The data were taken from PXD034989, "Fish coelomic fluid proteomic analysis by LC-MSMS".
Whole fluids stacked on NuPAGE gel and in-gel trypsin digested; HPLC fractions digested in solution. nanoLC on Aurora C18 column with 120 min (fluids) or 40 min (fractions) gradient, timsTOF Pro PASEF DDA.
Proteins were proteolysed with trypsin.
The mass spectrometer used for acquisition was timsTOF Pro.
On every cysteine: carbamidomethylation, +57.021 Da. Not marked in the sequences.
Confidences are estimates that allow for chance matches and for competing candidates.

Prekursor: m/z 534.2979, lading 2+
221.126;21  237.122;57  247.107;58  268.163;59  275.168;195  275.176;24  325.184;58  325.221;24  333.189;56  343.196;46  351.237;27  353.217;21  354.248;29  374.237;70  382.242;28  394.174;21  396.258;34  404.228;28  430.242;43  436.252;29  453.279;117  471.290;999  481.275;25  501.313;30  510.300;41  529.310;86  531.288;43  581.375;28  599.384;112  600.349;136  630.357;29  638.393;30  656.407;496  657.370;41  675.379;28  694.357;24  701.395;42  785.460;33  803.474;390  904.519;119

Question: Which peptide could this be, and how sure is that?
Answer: YTFGKPVAGK [99%]

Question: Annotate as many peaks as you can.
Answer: {"a2+": 237.12, "b2-H2O+": 247.11, "internal PVA": 268.16, "y3+": 275.17, "internal PVAG": 325.18, "internal KPV": 325.22, "internal FGK": 333.19, "y4+": 374.24, "internal GKPV": 382.24, "b3-H2O+": 394.17, "internal KPVA": 396.26, "internal FGKP": 430.24, "y5+": 471.29, "y6+": 599.38, "y7+": 656.41, "b6+": 694.36, "y8+": 803.47, "y9+": 904.52}

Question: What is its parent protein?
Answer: Alpha-2-macroglobulin (LOC113115116, A0A6P6QYB1, Carassius auratus), residues 251 to 260; it is shared, with other genes numbering 7.